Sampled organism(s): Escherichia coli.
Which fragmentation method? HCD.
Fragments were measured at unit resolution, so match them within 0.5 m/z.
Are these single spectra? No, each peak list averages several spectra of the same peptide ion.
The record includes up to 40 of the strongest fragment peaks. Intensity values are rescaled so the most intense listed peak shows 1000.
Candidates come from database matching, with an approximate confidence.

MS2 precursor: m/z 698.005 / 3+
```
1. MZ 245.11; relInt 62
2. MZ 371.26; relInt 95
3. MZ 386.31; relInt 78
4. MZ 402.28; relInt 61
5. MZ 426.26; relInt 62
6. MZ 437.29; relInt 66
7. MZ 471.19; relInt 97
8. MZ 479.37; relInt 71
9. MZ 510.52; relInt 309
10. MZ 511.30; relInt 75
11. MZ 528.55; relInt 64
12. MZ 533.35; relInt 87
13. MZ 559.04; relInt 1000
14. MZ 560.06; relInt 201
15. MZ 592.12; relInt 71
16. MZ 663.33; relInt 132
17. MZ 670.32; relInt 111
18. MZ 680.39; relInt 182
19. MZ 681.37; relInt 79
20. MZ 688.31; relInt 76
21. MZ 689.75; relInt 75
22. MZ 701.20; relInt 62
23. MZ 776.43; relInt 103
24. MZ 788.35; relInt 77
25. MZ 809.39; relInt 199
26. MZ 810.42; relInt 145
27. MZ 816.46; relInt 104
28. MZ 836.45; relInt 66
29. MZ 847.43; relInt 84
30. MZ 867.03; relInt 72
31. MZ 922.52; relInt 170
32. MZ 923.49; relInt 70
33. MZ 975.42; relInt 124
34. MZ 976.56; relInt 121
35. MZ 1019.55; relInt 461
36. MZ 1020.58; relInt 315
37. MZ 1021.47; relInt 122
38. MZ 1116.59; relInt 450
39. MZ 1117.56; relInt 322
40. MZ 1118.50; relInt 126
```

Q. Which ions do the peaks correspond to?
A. 402.28 = y3 +QVR, 533.35 = y4 +M, 680.39 = y5 +F, 809.39 = y6 +E, 922.52 = y7 +L, 1019.55 = y8 +P, 510.52 = y8²⁺, 1116.59 = y9 +P, 559.04 = y9²⁺, 688.31 = b6, 816.46 = b8 +AG, 663.33 = y5-NH3, 471.19 = b4-NH3, 670.32 = b6-H2O, 788.35 = a8, 681.37 = y5 isotope, 923.49 = y7 isotope, 1020.58 = y8 isotope, 1117.56 = y9 isotope

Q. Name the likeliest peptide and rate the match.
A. QFDPLSAGC(+57.02)PPLEFMQVR [0.99]

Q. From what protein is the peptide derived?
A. RecBCD enzyme subunit RecB (recB, P08394), residues 1042 to 1059.

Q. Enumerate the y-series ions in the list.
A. y3, y4, y5, y6, y7, y8 and y9.

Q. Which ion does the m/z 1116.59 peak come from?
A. What appears at m/z 1116.59 is y9, namely the last 9 residues (PPLEFMQVR), charge 1+.

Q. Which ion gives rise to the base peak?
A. m/z 559.04 is y9²⁺: the last 9 residues (PPLEFMQVR), charge 2+.